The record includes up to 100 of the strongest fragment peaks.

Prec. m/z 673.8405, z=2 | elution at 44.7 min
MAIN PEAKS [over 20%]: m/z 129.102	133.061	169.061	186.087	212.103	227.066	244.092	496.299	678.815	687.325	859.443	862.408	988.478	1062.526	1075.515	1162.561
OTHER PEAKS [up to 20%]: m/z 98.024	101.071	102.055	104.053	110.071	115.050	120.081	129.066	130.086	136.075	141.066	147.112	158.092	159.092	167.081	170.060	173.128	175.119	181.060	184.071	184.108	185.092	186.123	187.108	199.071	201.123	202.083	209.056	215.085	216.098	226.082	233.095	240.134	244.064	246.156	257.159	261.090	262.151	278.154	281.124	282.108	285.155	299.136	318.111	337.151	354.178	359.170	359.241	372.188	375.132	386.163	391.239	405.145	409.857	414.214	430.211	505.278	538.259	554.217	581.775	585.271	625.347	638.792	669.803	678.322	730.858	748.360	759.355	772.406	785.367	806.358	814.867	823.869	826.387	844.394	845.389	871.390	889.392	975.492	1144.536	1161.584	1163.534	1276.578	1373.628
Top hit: ANVSINNENLMK [99%]
Mods: none
Monoisotopic mass: 1345.6660 Da
Precursor mass error: +0.3 ppm
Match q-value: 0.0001
Protein match: DNA-directed RNA polymerase I subunit RPA2 (Polr1b, P70700)
Taxon: Mus musculus
Observed mass: 1345.666 Da
Order not shown by the fragments: A1-N2, N7-E8
Matched peaks: imm E (102.055), imm M (104.053), y1-H2O+ (129.102), y1-NH3+ (130.086), y1+ (147.112), a2+ (158.092), b2-NH3+ (169.061), b2+ (186.087), a3+ (257.159), y2+ (278.154), b3+ (285.155), b4-H2O+ (354.178), b4+ (372.188), y3+ (391.239), y4+ (505.278), y6+ (748.360), y7-H2O+ (844.394), y7-NH3+ (845.389), y7+ (862.408), y8+ (975.492), y9+ (1062.526), y10+ (1161.584)
Probable second peptide in the scan: DQMEGSPNSSESFEHIAR (3+), giving y1+ (175.119), b2+ (244.092), y2+ (246.156), y3+ (359.241), b3+ (375.132), y4+ (496.299), y6+ (772.406), y7+ (859.443), y8+ (988.478), y9+ (1075.515)

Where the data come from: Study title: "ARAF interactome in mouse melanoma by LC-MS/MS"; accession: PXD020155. The biological material was derived from Mus musculus. Digestion: trypsin. Fragmentation: HCD; instrument: Q Exactive HF-X.